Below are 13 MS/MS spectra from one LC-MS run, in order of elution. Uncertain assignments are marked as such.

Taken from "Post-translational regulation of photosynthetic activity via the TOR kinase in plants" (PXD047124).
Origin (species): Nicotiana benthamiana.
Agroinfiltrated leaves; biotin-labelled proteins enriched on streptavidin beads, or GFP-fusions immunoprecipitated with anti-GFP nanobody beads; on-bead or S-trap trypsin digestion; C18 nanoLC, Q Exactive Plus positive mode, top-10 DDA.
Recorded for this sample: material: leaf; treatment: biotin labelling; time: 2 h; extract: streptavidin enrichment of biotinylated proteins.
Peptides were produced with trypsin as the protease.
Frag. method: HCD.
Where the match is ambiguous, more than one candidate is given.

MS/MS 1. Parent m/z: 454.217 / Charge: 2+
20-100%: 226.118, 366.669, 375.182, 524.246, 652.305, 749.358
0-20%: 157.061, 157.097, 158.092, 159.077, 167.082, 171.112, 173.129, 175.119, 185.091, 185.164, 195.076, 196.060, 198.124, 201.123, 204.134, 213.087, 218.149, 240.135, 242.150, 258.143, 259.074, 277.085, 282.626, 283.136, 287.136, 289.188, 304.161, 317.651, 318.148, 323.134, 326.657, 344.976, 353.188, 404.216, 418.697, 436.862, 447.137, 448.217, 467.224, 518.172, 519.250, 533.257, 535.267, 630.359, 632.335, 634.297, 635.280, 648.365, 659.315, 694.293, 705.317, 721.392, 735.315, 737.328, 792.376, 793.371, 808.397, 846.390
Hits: {"ASPQGYER": "near certain"}
Elemental formula: C38H58N12O14
Backbone bonds with an ion: 7 of 7
Peaks accounted for:
157.097: internal-SP-CO
158.092: y_1-NH3
159.077: b_2
167.082: internal-SP-H2O
175.119: y_1
185.091: internal-SP
198.124: internal-PQ-CO
226.118: internal-PQ
287.136: y_2-NH3
304.161: y_2
317.651: y_5-H2O(2+)
326.657: y_5(2+)
366.669: y_6-NH3(2+)
375.182: y_6(2+)
418.697: y_7(2+)
467.224: y_3
524.246: y_4
634.297: y_5-H2O
635.280: y_5-NH3
652.305: y_5
749.358: y_6

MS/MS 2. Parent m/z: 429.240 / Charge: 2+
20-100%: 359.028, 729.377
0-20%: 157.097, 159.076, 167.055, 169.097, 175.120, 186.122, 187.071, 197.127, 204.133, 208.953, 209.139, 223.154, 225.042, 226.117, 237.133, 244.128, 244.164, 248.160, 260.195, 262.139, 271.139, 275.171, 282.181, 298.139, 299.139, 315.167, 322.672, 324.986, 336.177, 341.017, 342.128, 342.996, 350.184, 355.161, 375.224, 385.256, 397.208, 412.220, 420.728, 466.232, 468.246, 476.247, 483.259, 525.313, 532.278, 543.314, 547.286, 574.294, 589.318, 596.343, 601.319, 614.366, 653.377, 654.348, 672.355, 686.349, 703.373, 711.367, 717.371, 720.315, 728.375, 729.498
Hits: {"KGEPALDK": "near certain"}
Elemental formula: C37H64N10O13
Backbone bonds with an ion: 7 of 7
Peaks accounted for:
169.097: b_2-NH3
186.122: b_2
244.128: y_2-H2O
262.139: y_2
282.181: internal-PAL
298.139: b_3-NH3
315.167: b_3
355.161: internal-GEPA
375.224: y_3
397.208: internal-PALD
412.220: b_4
420.728: p-NH3(2+)
466.232: b_5-NH3
483.259: b_5
543.314: y_5
596.343: b_6
654.348: y_6-H2O
672.355: y_6
711.367: b_7
729.377: y_7

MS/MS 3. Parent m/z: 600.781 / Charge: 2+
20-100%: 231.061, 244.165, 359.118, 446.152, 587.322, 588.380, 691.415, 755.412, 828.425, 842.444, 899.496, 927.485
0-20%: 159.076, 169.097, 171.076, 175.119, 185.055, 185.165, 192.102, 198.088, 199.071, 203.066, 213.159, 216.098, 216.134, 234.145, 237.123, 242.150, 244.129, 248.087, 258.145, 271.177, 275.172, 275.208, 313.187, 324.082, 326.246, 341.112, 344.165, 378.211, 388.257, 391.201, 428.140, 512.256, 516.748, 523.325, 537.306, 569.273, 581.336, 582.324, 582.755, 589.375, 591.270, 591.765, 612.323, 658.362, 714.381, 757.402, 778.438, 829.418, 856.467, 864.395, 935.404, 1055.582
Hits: {"DDQSPAPVM[Oxidation]PK": "near certain"}
Elemental formula: C50H81N13O19S
Backbone bonds with an ion: 7 of 10
Peaks accounted for:
203.066: a_2
231.061: b_2
244.165: y_2
341.112: b_3-H2O
344.165: internal-PVM[Oxidation]
359.118: b_3
378.211: y_7(2+)
391.201: y_3
428.140: b_4-H2O
446.152: b_4
512.256: internal-PAPVM[Oxidation]
523.325: y_5-CH4SO
587.322: y_5
658.362: y_6
691.415: y_7-CH4SO
755.412: y_7
842.444: y_8

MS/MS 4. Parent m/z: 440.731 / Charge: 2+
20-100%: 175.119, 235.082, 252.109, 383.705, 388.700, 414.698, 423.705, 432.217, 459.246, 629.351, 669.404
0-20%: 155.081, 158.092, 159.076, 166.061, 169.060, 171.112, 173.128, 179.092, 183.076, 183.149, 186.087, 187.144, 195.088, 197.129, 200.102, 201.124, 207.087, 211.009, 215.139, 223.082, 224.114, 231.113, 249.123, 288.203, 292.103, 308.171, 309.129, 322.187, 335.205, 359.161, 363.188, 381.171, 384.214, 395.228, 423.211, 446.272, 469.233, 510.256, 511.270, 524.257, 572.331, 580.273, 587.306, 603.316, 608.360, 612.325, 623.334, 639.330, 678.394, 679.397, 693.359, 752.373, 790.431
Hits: {"NHGIHFR": "near certain"}
Elemental formula: C39H57N15O9
Backbone bonds with an ion: 6 of 6
Peaks accounted for:
158.092: y_1-NH3
171.112: internal-GI
175.119: y_1
195.088: internal-HG
224.114: a_2
235.082: b_2-NH3
252.109: b_2
292.103: b_3-NH3
308.171: internal-HGI
309.129: b_3
322.187: y_2
383.705: y_6(2+)
432.217: p-NH3(2+)
459.246: y_3
572.331: y_4
612.325: y_5-NH3
629.351: y_5

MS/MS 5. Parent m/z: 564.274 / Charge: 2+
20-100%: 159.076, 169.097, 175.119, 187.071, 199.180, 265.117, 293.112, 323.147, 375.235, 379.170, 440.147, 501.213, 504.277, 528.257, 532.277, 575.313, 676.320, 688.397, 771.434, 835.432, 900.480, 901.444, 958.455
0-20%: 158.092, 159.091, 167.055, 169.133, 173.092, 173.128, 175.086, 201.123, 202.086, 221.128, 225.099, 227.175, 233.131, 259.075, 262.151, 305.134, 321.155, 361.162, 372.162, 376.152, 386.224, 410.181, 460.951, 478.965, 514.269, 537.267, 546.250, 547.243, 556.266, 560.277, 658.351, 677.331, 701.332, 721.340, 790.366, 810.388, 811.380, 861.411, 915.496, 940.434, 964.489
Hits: {"YEM[Oxidation]LAELSR": "near certain"}
Elemental formula: C48H78N12O17S
Backbone bonds with an ion: 7 of 8
Peaks accounted for:
158.092: y_1-NH3
175.119: y_1
262.151: y_2
265.117: a_2
293.112: b_2
375.235: y_3
376.152: b_3-CH4SO
440.147: b_3
504.277: y_4
532.277: p-CH4SO(2+)
575.313: y_5
688.397: y_6
771.434: y_7-CH4SO
835.432: y_7
900.480: y_8-CH4SO

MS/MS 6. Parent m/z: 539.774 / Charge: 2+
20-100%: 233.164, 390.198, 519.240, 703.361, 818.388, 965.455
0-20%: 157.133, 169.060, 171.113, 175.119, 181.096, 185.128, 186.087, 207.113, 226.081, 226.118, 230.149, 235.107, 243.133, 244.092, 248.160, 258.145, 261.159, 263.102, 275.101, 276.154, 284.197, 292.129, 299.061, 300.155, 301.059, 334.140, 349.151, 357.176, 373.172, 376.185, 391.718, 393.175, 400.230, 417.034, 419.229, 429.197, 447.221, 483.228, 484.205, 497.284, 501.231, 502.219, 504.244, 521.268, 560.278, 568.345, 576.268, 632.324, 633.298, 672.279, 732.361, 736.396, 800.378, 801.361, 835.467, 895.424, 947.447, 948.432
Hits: {"IFDAIENEK": "near certain"}
Elemental formula: C48H75N11O17
Backbone bonds with an ion: 7 of 8
Peaks accounted for:
157.133: internal-AI-CO
185.128: internal-AI
226.081: internal-EN-H2O
233.164: a_2
235.107: internal-FD-CO
243.133: internal-IE
244.092: internal-EN
258.145: y_2-H2O
261.159: b_2
263.102: internal-FD
276.154: y_2
300.155: internal-DAI
334.140: internal-FDA
357.176: internal-IEN
373.172: y_3-NH3
376.185: b_3
390.198: y_3
419.229: a_4
429.197: internal-DAIE
447.221: b_4
483.228: y_8(2+)
501.231: y_4-H2O
502.219: y_4-NH3
519.240: y_4
632.324: y_5
703.361: y_6
800.378: y_7-H2O
801.361: y_7-NH3
818.388: y_7
947.447: y_8-H2O
948.432: y_8-NH3
965.455: y_8

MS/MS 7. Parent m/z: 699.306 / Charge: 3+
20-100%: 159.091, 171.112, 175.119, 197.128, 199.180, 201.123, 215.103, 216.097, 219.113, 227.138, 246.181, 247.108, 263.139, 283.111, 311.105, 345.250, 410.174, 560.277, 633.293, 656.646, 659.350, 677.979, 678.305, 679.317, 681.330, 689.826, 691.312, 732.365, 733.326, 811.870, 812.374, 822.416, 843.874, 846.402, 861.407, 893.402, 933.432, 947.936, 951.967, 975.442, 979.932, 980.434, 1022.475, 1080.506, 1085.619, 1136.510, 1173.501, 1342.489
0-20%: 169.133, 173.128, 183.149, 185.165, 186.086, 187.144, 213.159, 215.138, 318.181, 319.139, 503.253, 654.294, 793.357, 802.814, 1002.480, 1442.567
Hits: {"M[Oxidation]YVTM[Oxidation]DRYENDWDVVK": "very likely"}
Elemental formula: C91H134N22O31S2
Backbone bonds with an ion: 5 of 15
Peaks accounted for:
159.091: W immonium
173.128: y_3(2+)
246.181: y_2
247.108: b_2-CH4SO
283.111: a_2
311.105: b_2
345.250: y_3
410.174: b_3
677.979: p-CH4SO(3+)
793.357: y_12(2+)
811.870: y_13-CH4SO(2+)
812.374: y_13-CH4SO(2+) 13C
843.874: y_13(2+)
861.407: y_14-CH4SO(2+)
893.402: y_14(2+)
Probably co-isolated: FGNFSIEAEC[Carbamidomethyl]PK (2+), giving b_3 319.139, y_7 846.402, y_8 933.432, y_9 1080.506

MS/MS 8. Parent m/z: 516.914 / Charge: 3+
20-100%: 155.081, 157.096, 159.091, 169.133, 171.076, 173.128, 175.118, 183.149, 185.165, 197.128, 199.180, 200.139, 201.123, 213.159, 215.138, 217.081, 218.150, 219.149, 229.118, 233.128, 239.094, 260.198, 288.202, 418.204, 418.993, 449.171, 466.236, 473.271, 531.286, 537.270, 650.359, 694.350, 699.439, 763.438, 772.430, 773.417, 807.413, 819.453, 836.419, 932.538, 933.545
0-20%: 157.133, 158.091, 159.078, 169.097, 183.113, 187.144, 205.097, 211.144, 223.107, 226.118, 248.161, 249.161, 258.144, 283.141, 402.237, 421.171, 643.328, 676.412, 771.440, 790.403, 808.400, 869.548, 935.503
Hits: {"ESSYFVDAIATM[Oxidation]AK": "near certain"}
Elemental formula: C68H105N15O24S
Backbone bonds with an ion: 6 of 13
Peaks accounted for:
200.139: y_2-H2O
201.123: y_2-NH3
217.081: b_2
218.150: y_2
402.237: y_4-CH4SO
449.171: b_4-H2O
466.236: y_4
473.271: y_5-CH4SO
537.270: y_5
650.359: y_6
836.419: y_8

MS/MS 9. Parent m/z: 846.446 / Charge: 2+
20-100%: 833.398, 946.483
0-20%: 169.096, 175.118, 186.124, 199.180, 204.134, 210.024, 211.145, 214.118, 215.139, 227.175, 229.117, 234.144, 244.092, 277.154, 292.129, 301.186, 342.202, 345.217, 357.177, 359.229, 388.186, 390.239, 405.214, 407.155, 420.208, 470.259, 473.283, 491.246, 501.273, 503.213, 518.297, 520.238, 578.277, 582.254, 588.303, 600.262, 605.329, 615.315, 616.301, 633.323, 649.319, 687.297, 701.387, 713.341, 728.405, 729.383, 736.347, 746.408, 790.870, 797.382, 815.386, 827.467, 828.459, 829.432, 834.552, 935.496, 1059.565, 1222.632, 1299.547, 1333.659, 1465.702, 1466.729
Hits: {"ILDQYLIPSASAGESK": "near certain"}
Elemental formula: C75H122N18O26
Backbone bonds with an ion: 12 of 15
Peaks accounted for:
199.180: a_2
211.145: internal-IP
227.175: b_2
229.117: internal-LD
234.144: y_2
244.092: internal-DQ
277.154: internal-YL
292.129: internal-QY
342.202: b_3
357.177: internal-LDQ
390.239: internal-YLI
405.214: internal-QYL
407.155: internal-DQY
420.208: y_4
470.259: b_4
491.246: y_5
518.297: internal-QYLI
520.238: internal-LDQY
578.277: y_6
605.329: a_5
615.315: b_5-H2O
616.301: b_5-NH3
633.323: b_5
649.319: y_7
729.383: b_6-NH3
736.347: y_8
746.408: b_6
815.386: y_9-H2O
833.398: y_9
946.483: y_10
1059.565: y_11
1222.632: y_12
1333.659: y_13-NH3
1465.702: y_14

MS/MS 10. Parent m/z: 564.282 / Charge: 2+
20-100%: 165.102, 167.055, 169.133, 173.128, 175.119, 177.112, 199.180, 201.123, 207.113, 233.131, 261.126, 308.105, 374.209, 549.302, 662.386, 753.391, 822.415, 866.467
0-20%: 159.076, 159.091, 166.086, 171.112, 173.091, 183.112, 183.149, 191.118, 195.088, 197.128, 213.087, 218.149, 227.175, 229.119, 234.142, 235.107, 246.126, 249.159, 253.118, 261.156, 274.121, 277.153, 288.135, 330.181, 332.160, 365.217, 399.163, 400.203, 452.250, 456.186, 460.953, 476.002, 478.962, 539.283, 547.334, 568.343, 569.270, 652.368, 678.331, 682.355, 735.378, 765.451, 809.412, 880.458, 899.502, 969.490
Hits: {"ASFC[Carbamidomethyl]LPSFAK": "near certain"}
Elemental formula: C52H78N12O14S
Backbone bonds with an ion: 7 of 9
Peaks accounted for:
159.076: b_2
201.123: y_2-NH3
218.149: y_2
288.135: b_3-H2O
332.160: internal-PSF
365.217: y_3
452.250: y_4
549.302: y_5
662.386: y_6
822.415: y_7
969.490: y_8

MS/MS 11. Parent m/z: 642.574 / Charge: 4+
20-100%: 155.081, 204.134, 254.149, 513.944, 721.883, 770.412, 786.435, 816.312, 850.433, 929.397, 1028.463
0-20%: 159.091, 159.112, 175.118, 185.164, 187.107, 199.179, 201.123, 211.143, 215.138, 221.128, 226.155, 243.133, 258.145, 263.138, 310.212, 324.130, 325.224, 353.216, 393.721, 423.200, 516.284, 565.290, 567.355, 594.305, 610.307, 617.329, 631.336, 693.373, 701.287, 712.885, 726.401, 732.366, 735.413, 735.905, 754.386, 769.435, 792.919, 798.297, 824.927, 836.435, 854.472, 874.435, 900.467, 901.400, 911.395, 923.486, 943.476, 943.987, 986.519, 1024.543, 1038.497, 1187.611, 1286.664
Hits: {"EGHVDYDLVPGVVYTHPEVASVGK": "near certain"}
Elemental formula: C116H175N29O37
Backbone bonds with an ion: 14 of 23
Peaks accounted for:
155.081: internal-PG
187.107: y_2-NH3
204.134: y_2
254.149: internal-VPG
258.145: internal-VAS
263.138: internal-VY
310.212: internal-LVP
324.130: b_3
353.216: internal-VPGV
393.721: y_8(2+)
423.200: b_4
513.944: y_15(3+)
516.284: internal-PGVVY
594.305: y_11(2+)
617.329: internal-PGVVYT
693.373: y_13(2+)
701.287: b_6
712.885: y_14-H2O(2+)
721.883: y_14(2+)
770.412: y_15(2+)
786.435: y_8
798.297: b_7-H2O
816.312: b_7
901.400: a_8
911.395: b_8-H2O
923.486: y_9
929.397: b_8
1024.543: y_10
1028.463: b_9
1187.611: y_11
1286.664: y_12

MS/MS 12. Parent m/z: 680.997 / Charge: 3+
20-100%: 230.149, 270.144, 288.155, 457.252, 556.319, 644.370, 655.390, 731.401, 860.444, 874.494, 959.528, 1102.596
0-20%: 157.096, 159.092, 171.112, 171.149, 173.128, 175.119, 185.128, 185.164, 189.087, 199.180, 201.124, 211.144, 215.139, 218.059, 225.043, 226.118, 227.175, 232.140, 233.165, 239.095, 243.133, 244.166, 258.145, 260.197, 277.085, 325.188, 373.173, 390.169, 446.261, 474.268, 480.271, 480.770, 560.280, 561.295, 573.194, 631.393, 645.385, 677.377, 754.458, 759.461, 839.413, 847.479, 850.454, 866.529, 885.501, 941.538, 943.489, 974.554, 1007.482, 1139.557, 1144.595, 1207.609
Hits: {"GC[Carbamidomethyl]FNELISLM[Oxidation]ESGLGLER": "toss-up", "GC[Carbamidomethyl]FNEIISLM[Oxidation]ESGLGLER": "long shot"}
Peaks accounted for (best match):
175.119: y_1
218.059: b_2
474.268: y_4
644.370: y_6
731.401: y_7
860.444: y_8
943.489: y_9-CH4SO
1007.482: y_9
1207.609: y_11

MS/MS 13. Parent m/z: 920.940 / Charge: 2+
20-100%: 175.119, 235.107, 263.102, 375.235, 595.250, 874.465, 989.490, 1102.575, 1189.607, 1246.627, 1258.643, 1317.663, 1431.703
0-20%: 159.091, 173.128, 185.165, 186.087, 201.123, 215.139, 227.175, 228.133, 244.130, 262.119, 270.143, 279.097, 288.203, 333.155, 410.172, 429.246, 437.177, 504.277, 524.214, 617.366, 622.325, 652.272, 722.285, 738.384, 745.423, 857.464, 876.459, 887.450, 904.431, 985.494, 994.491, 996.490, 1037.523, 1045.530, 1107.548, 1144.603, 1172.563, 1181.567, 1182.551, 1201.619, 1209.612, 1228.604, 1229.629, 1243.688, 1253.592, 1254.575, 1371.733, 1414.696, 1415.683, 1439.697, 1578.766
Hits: {"DFFNAGSLDEQLESIR": "near certain"}
Elemental formula: C80H121N21O29
Backbone bonds with an ion: 14 of 15
Peaks accounted for:
173.128: internal-SL-CO
175.119: y_1
186.087: internal-NA
201.123: internal-SL
235.107: a_2
262.119: internal-FN
263.102: b_2
288.203: y_2
333.155: internal-FNA
375.235: y_3
410.172: b_3
504.277: y_4
524.214: b_4
595.250: b_5
617.366: y_5
652.272: b_6
745.423: y_6
874.465: y_7
989.490: y_8
1102.575: y_9
1189.607: y_10
1246.627: y_11
1317.663: y_12
1431.703: y_13
1578.766: y_14